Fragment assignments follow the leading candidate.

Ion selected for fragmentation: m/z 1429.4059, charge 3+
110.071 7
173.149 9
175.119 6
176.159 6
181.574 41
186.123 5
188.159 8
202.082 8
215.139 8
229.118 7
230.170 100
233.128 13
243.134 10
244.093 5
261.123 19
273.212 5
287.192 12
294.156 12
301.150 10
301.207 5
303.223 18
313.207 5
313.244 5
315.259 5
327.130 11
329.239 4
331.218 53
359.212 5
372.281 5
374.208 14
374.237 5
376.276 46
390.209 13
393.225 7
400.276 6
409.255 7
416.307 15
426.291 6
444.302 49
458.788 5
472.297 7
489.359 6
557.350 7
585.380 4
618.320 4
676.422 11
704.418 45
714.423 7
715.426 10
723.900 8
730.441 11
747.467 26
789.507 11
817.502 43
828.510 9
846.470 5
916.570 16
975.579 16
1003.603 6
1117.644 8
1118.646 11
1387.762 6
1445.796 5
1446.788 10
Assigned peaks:
  202.08 internal SN
  215.14 internal IE-CO
  229.12 internal LD
  230.17 intact tag
  233.13 internal PY-CO
  243.13 internal IE
  244.09 internal DQ
  261.12 internal PY
  301.15 internal VSN
  303.22 a1
  327.13 internal DPN
  331.22 b1
  374.21 internal LPY
  374.24 y4 2+
  376.28 y1
  416.31 a2
  426.29 b2-H2O
  444.30 b2
  676.42 a4
  704.42 b4
  730.44 y4-NH3
  747.47 y4
  789.51 a5
  817.50 b5
  916.57 b6
  975.58 y6
  1003.60 b7
  1117.64 b8
  1118.65 b8 M+1
  1445.80 y11
Possible sequences:
1) (tmt)-TLPYLVSNVIELLDVDPNDQEEDGANIDLDSQRK(tmt) (0.90)
PTMs: a TMT 6/10/11-plex tag on the N-terminus and a TMT 6/10/11-plex tag on K34 | Monoisotopic mass: 4285.2007 Da | Intensity explained: 69% | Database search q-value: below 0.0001 | Source protein: 26S proteasome regulatory subunit 6A (Psmc3, O88685) | Position in protein: 88-121

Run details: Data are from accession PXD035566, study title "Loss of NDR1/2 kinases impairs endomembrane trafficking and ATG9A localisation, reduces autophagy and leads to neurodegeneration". Source species: Mus musculus. Experimental condition: strain: C57BL/6J background; material: hippocampus; time: postnatal day 20; extract: total proteome (phospho-enrichment flow-through), high-pH reversed-phase fraction; tmt mix: 5 control and 5 Ndr1/2 double knockout hippocampi; fraction: high-pH fraction 4. The digestion used trypsin. Tandem mass spectra were obtained on Orbitrap Eclipse by means of HCD fragmentation.